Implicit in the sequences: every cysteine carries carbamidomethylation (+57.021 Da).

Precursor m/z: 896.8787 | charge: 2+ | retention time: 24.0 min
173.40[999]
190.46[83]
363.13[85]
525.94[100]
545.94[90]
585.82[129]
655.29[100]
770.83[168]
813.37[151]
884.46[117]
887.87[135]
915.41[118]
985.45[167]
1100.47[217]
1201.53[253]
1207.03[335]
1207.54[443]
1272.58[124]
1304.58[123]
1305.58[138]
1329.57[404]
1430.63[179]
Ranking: {"SM[Oxidation]QTGATDATSAFM[Oxidation]EGR": 0.99}
Chemical formula: C70H113N21O30S2 | Precursor mass error: +1.4 ppm | Explained intensity: 36% | Cleavages seen: 7 of 16 | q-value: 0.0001 | Source protein: SCP-2 sterol transfer family protein (FEAC_01520, A0A0D8FY64) | Position in protein: 98-114 | Residues the ladder does not order: S1-Q3, G5-A6, A9-T10, S11-A12, F13-R17
Peak labels:
b3 363.13
y5 655.29
y7 813.37
prec-H2O 2+ 887.87
y9 985.45
y10 1100.47
y11 1201.53
y13 1329.57
y14 1430.63

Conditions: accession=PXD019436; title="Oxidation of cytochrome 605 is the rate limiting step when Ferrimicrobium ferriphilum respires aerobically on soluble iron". The biological material was derived from Ferrimicrobium acidiphilum DSM 19497. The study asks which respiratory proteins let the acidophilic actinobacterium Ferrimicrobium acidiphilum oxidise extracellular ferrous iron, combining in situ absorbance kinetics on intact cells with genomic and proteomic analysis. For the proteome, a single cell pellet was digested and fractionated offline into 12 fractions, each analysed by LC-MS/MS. Experimental condition: run type: fraction series; strain: DSM 19497; material: cells; fraction: basic reverse phase fraction 06. Digestion protease: trypsin. MS instrument: Orbitrap Fusion | fragmentation: HCD.